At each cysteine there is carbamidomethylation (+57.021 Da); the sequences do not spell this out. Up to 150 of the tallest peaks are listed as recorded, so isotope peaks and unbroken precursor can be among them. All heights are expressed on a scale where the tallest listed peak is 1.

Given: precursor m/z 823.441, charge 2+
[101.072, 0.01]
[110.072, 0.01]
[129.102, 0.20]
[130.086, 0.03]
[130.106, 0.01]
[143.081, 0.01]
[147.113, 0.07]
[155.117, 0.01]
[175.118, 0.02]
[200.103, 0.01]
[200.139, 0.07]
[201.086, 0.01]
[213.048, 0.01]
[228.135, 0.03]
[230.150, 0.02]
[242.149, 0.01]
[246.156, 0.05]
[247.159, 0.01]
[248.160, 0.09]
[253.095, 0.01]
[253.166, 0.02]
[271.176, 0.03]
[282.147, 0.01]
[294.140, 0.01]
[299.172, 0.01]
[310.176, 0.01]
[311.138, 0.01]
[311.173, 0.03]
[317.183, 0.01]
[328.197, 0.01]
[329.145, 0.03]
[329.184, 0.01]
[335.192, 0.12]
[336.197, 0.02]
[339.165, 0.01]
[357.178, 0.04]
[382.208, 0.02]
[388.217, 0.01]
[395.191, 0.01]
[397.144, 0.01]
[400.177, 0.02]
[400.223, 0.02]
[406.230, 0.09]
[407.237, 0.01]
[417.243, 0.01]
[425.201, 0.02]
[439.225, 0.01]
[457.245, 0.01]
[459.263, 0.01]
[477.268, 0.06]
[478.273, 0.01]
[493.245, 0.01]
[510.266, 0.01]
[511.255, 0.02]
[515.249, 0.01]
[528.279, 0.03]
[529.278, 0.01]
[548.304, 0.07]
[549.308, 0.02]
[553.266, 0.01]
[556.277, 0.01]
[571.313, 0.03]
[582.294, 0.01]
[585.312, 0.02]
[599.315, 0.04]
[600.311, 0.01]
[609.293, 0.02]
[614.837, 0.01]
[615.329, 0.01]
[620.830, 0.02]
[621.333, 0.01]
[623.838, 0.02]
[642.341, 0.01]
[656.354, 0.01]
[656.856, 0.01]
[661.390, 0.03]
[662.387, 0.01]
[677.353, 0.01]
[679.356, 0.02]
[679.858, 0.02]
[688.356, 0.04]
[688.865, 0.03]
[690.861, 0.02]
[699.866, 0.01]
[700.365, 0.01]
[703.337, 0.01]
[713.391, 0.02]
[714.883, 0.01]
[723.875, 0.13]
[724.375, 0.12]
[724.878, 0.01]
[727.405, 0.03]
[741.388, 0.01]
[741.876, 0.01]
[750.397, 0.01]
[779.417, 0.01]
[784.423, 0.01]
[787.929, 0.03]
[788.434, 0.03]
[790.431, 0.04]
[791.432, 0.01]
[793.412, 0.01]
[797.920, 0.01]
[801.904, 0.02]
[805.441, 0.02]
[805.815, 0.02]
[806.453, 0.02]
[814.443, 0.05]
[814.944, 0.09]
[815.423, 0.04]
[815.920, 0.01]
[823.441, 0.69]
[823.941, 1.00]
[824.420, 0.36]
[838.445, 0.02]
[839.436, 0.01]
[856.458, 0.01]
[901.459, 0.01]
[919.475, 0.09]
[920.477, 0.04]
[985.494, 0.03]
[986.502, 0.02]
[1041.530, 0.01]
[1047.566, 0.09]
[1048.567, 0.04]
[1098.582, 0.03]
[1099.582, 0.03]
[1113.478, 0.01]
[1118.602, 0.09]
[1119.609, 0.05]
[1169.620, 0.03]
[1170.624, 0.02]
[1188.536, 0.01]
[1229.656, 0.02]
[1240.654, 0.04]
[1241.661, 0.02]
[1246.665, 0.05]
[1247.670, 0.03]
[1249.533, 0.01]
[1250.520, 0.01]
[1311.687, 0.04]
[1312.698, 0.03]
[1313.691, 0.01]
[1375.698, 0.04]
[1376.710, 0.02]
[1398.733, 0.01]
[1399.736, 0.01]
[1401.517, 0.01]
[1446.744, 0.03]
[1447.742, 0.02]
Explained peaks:
* 147.113 = y1 +K
* 248.160 = y2 +T
* 335.192 = y3 +S
* 406.230 = y4 +A
* 477.268 = y5 +A
* 548.304 = y6 +A
* 661.390 = y7 +I
* 790.431 = y8 +E
* 919.475 = y9 +E
* 1047.566 = y10 +K
* 1118.602 = y11 +A
* 1246.665 = y12 +Q
* 623.838 = y12²⁺
* 1375.698 = y13 +E
* 688.356 = y13²⁺
* 1446.744 = y14 +A
* 723.875 = y14²⁺
* 787.929 = y15²⁺ +K
* 200.139 = b2 +AK
* 271.176 = b3 +A
* 400.223 = b4 +E
* 528.279 = b5 +Q
* 599.315 = b6 +A
* 727.405 = b7 +K
* 856.458 = b8 +E
* 985.494 = b9 +E
* 493.245 = b9²⁺
* 1098.582 = b10 +I
* 1169.620 = b11 +A
* 585.312 = b11²⁺
* 1240.654 = b12 +A
* 620.830 = b12²⁺
* 1311.687 = b13 +A
* 656.354 = b13²⁺
* 1398.733 = b14 +S
* 699.866 = b14²⁺
* 750.397 = b15²⁺ +T
* 129.102 = y1-H2O
* 130.086 = y1-NH3
* 230.150 = y2-H2O
* 317.183 = y3-H2O
* 388.217 = y4-H2O
* 459.263 = y5-H2O
* 901.459 = y9-H2O
* 614.837 = y12-H2O²⁺
* 615.329 = y12-NH3²⁺
* 679.356 = y13-H2O²⁺
* 779.417 = y15-NH3²⁺
* 253.166 = b3-H2O
* 382.208 = b4-H2O
* 510.266 = b5-H2O
* 511.255 = b5-NH3
* 582.294 = b6-NH3
* 838.445 = b8-H2O
* 839.436 = b8-NH3
* 690.861 = b14-H2O²⁺
* 741.388 = b15-H2O²⁺
* 741.876 = b15-NH3²⁺
* 814.443 = p-H2O²⁺
* 823.441 = p²⁺
* 143.081 = internal AA
* 200.103 = internal QA
* 201.086 = internal AE
* 311.138 = internal AEQ-H2O
* 311.173 = internal KAE-H2O
* 328.197 = internal QAK
* 329.145 = internal AEQ
* 329.184 = internal KAE
* 101.072 = imm. Q
* 130.106 = y1-H2O 13C
* 336.197 = y3 13C
* 407.237 = y4 13C
* 478.273 = y5 13C
* 529.278 = b5 13C
* 549.308 = y6 13C
* 621.333 = b12²⁺ 13C
* 656.856 = b13²⁺ 13C
* 679.858 = y13-H2O²⁺ 13C
* 700.365 = b14²⁺ 13C
* 724.375 = y14²⁺ 13C
* 724.878 = y14²⁺ 13C2
* 788.434 = y15²⁺ 13C
* 791.432 = y8 13C
* 814.944 = p-H2O²⁺ 13C
* 823.941 = p²⁺ 13C
* 920.477 = y9 13C
* 986.502 = b9 13C
* 1048.567 = y10 13C
* 1099.582 = b10 13C
* 1119.609 = y11 13C
* 1170.624 = b11 13C
* 1241.661 = b12 13C
* 1247.670 = y12 13C
* 1312.698 = b13 13C
* 1313.691 = b13 13C2
* 1376.710 = y13 13C
* 1399.736 = b14 13C
* 1447.742 = y14 13C
Sequence: AKAEQAKEEIAAASTK (confidence 0.99)
Monoisotopic mass: 1644.8683 Da; Bond coverage: 15 of 15; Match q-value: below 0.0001; Protein's organism: Mus musculus; Precursor neutral mass: 1644.867 Da

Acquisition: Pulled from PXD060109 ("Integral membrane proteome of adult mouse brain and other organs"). The sample was obtained from Mus musculus. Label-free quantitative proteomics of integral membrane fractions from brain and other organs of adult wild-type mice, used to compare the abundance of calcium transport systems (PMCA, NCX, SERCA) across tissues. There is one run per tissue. Conditions of this sample: genotype: wild type; material: skeletal muscle; extract: integral membrane fraction (carbonate-extracted); time: adult. Digest: trypsin.